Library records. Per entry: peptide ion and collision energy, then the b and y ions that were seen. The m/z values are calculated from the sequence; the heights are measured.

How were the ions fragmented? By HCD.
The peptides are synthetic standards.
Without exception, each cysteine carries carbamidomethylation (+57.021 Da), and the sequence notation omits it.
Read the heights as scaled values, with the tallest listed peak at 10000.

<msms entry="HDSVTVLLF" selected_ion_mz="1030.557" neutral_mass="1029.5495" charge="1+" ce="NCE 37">
<mz>253.0931 340.1252 439.1936 540.2413 639.3097</mz>
<rel_int>10000 3359 2096 1191 1238</rel_int>
<label>"b(2)" "b(3)" "b(4)" "b(5)" "b(6)"</label>
</msms>

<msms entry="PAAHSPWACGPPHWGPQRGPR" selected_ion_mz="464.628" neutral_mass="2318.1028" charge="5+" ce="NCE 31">
<mz>165.1002 169.0972 175.1190 189.1002 232.6162 240.1343 272.1717 281.1426 329.1932 364.1933 374.1823 377.1932 384.2172 396.5442 409.7008 428.8951 447.9023 477.2568 501.2458 518.2269 524.9249 545.7863 561.2780 586.9513 594.3127 619.3022 642.8391 671.3498 683.3201 747.3573 751.3651 786.8837 879.9233</mz>
<rel_int>398 1632 2068 1024 1324 1219 1208 424 615 343 905 1880 2363 546 680 2434 1486 6050 3635 910 1649 3694 600 1210 7954 1257 4839 10000 391 291 4897 5142 1442</rel_int>
<label>"y(3)(2+)" "b(2)" "y(1)" "b(4)(2+)" "b(5)(2+)" "b(3)" "y(2)" "b(6)(2+)" "y(3)" "y(9)(3+)" "b(7)(2+)" "b(4)" "y(7)(2+)" "y(10)(3+)" "b(8)(2+)" "y(11)(3+)" "y(12)(3+)" "y(8)(2+)" "y(13)(3+)" "b(10)(2+)" "y(14)(3+)" "y(9)(2+)" "b(6)" "y(15)(3+)" "y(10)(2+)" "y(16)(3+)" "y(11)(2+)" "y(12)(2+)" "b(19)(3+)" "b(7)" "y(13)(2+)" "y(14)(2+)" "y(15)(2+)"</label>
</msms>

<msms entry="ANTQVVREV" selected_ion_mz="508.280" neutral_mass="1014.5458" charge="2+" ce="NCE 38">
<mz>118.0863 186.0873 247.1288 251.6528 287.1350 301.1870 365.2163 385.2194 403.2299 415.1936 502.2984 514.2620 601.3668 613.3304 729.4254 769.4315 830.4730 898.4741 944.5160</mz>
<rel_int>279 3564 129 57 1553 30 52 421 4385 127 8486 122 10000 342 4277 168 3982 48 247</rel_int>
<label>"y(1)" "b(2)" "y(2)" "y(4)(2+)" "b(3)" "y(5)(2+)" "y(6)(2+)" "b(7)(2+)" "y(3)" "b(4)" "y(4)" "b(5)" "y(5)" "b(6)" "y(6)" "b(7)" "y(7)" "b(8)" "y(8)"</label>
</msms>

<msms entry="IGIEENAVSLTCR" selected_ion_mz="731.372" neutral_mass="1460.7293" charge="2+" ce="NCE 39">
<mz>171.1128 175.1190 335.1496 436.1973 549.2814 636.3134 735.3818 806.4189 826.4305 920.4619 1049.5044 1178.5470 1348.6526</mz>
<rel_int>4912 10000 1085 1403 1401 4705 3318 2382 602 2725 2915 2722 775</rel_int>
<label>"b(2)" "y(1)" "y(2)" "y(3)" "y(4)" "y(5)" "y(6)" "y(7)" "b(8)" "y(8)" "y(9)" "y(10)" "y(12)"</label>
</msms>

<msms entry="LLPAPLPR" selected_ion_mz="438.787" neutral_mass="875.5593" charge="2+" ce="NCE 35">
<mz>175.1190 227.1754 241.6579 272.1717 277.1765 324.2282 325.7029 385.2558 482.3085 553.3456 650.3984</mz>
<rel_int>873 1003 3650 899 151 196 2534 326 10000 2051 7168</rel_int>
<label>"y(1)" "b(2)" "y(4)(2+)" "y(2)" "y(5)(2+)" "b(3)" "y(6)(2+)" "y(3)" "y(4)" "y(5)" "y(6)"</label>
</msms>